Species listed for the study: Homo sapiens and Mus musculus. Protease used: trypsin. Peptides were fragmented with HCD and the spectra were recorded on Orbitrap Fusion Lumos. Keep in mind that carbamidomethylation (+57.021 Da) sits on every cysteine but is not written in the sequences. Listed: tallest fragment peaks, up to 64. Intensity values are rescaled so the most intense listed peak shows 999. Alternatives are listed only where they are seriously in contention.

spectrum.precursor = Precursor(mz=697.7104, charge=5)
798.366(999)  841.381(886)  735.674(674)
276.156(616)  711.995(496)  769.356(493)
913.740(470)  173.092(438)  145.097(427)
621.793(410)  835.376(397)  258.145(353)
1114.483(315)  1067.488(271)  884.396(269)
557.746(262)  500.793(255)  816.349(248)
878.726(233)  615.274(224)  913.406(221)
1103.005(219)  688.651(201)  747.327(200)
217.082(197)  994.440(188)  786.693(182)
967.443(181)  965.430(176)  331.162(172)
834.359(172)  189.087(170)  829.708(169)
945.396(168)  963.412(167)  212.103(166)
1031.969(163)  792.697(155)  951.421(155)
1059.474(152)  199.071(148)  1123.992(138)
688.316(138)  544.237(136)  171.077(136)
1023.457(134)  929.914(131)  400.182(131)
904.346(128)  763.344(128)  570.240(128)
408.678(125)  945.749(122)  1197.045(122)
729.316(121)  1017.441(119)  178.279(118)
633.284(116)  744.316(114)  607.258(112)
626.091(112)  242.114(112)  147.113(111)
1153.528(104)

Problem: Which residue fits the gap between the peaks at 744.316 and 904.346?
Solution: Gap: 160.030 | Match: cysteine (C) with carbamidomethylation | Residue mass: 160.031

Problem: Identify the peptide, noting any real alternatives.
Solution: ATGTSSGANSEESTAAEFCRIDKPLCHSEDEK
Est. probability: 0.99
Other possibilities: none found

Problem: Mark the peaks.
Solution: 145.097 (a2), 147.113 (y1), 171.077 (int(TS-H2O)), 173.092 (b2), 189.087 (int(TS)), 199.071 (int(SE-H2O)), 212.103 (b3-H2O), 217.082 (int(SE)), 258.145 (y2-H2O), 276.156 (y2), 331.162 (b4), 400.182 (b5-H2O), 544.237 (b7-H2O), 557.746 (y9 2+), 607.258 (y5), 615.274 (b8-H2O), 621.793 (y10 2+), 633.284 (b8), 688.316 (y16 3+), 688.651 (y16 3+ isotope), 711.995 (y17 3+), 729.316 (b9-H2O), 735.674 (y18 3+), 744.316 (y6), 747.327 (b9), 769.356 (y19 3+), 798.366 (y20 3+), 816.349 (b10-H2O), 834.359 (b10), 841.381 (y21 3+), 884.396 (y22 3+), 904.346 (y7), 913.406 (y23 3+), 913.740 (y23 3+ isotope), 945.396 (b11-H2O), 951.421 (y24 3+), 967.443 (y15 2+), 1023.457 (y16-NH3 2+), 1031.969 (y16 2+), 1067.488 (y17 2+), 1103.005 (y18 2+), 1114.483 (y9), 1153.528 (y19 2+), 1197.045 (y20 2+)